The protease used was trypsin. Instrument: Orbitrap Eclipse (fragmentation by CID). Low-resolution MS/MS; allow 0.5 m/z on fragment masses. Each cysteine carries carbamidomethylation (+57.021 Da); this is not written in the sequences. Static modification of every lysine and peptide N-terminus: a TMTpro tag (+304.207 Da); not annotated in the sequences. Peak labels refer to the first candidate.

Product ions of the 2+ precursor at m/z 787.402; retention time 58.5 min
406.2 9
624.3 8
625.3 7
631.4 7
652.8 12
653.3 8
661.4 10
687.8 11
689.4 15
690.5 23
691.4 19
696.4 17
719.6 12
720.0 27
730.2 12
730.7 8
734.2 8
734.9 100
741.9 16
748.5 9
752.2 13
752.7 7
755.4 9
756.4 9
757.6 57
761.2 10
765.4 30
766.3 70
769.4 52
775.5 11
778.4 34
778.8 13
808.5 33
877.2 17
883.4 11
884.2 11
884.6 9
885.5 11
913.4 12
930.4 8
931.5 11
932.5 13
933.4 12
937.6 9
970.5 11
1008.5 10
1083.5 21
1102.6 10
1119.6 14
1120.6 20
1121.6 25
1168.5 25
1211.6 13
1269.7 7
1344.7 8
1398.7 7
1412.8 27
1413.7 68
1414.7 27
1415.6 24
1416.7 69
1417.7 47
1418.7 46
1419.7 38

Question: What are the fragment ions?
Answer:
mz,ion
661.4,y6
808.5,y7 +F
937.6,y8 +E
1008.5,y9 +A
1168.5,y10 +C
406.2,b1 +T
766.3,b4 +CAE
913.4,b5 +F
970.5,b6 +G
1083.5,b7 +L
1211.6,b8 +Q
778.4,precursor-H2O++

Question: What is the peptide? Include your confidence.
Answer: TCAEFGLQTSR
Conf.: secure

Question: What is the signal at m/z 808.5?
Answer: The peak at m/z 808.5 is y7: the last 7 residues (FGLQTSR), charge 1+.